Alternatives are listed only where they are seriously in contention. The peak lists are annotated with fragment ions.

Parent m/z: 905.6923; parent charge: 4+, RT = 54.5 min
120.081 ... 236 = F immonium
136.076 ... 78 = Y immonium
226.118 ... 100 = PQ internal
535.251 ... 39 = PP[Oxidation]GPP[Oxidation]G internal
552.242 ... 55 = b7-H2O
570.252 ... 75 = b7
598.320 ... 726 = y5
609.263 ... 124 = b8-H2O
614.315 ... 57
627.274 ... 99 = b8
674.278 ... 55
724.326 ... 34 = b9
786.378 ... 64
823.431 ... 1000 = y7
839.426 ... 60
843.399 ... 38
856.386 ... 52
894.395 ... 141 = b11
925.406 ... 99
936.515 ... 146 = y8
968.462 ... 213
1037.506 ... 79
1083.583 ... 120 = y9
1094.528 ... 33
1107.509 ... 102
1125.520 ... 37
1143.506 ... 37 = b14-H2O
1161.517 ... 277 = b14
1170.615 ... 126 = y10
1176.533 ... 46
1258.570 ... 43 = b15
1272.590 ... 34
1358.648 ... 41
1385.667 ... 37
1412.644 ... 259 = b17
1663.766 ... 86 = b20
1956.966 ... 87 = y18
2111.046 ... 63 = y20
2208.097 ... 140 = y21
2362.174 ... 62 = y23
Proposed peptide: TGDAGPAGPP[Oxidation]GPP[Oxidation]GPPGPPGPPSGGYDLSFLPQPPQEK - 0.35
Precursor neutral mass: 3618.740 Da

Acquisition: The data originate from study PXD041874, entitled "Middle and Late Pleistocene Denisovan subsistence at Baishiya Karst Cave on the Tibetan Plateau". Conditions of this sample: material: bone; setting: modern reference specimen. Protease: trypsin. Note that the instrument was Orbitrap Exploris 480.